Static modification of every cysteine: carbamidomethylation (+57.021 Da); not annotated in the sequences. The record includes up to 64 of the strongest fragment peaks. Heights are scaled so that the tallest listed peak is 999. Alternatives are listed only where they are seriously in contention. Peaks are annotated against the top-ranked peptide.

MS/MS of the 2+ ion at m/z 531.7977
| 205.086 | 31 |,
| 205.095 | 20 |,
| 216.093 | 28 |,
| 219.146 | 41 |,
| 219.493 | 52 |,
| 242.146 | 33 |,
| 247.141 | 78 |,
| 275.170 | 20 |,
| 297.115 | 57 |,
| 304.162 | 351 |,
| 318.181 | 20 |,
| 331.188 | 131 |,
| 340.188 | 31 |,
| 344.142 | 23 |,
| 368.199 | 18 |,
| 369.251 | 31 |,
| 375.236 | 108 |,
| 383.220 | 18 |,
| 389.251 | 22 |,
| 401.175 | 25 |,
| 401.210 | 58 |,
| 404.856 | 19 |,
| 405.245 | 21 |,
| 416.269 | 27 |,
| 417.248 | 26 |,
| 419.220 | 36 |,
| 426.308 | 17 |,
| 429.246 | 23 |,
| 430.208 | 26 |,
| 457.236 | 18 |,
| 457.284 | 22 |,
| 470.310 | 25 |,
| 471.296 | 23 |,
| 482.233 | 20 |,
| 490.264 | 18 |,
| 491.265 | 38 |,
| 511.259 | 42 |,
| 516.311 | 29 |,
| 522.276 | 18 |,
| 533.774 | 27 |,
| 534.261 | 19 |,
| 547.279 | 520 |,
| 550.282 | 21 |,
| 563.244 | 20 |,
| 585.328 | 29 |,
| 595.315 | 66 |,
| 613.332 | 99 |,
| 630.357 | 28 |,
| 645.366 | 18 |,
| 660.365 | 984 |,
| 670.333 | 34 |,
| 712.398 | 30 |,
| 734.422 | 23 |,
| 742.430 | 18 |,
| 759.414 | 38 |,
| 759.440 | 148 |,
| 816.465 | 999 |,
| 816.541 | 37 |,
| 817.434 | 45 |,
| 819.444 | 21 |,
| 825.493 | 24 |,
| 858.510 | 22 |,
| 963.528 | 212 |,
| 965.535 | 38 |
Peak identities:
- y10, 816.465
- y8, 660.365
- y7, 547.279
- b3, 304.162
- y11, 963.528
- y9, 759.440
- b2, 247.141
- y5-H2O, 401.210
- a2, 219.146
- y5, 419.220
- b5, 516.311
- internal FGVI, 417.248
- internal FG, 205.095
- y3, 275.170
- y6, 490.264
Matches:
  VFGVIGASGAGK [0.99]
Mods: none; Chemical formula: C48H79N13O14; Theoretical neutral mass: 1061.5869 Da; Share of listed intensity explained: 69%; Cleavages seen: 8 of 11; Species: Caulobacter vibrioides; Termini: one end was not made by the enzyme

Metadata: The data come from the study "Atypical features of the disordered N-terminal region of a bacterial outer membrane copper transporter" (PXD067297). Sample origin: Caulobacter vibrioides NA1000. Conditions of this sample: strain: NA1000; medium: PYE. The peptides come from proteins digested with trypsin. Note that the instrument was timsTOF Pro.